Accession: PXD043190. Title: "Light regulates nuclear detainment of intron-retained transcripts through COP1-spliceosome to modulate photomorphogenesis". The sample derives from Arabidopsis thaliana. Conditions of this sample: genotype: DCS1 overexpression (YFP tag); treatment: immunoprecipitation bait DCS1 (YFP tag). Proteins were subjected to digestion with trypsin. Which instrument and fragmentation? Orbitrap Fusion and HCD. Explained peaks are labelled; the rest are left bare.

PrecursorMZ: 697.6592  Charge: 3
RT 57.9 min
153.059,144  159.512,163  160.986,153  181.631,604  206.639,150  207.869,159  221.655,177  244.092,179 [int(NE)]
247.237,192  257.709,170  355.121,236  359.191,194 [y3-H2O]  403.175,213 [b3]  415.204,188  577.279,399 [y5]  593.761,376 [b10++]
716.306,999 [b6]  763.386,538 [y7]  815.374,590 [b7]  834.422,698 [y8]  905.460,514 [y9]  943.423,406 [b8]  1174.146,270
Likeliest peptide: MRDPSEVQNEAASVAEETK (prob. 90%)
Modified residues: none
Formula: C84H139N25O35S
Calculated mass: 2089.9586 Da
Matched intensity: 66%
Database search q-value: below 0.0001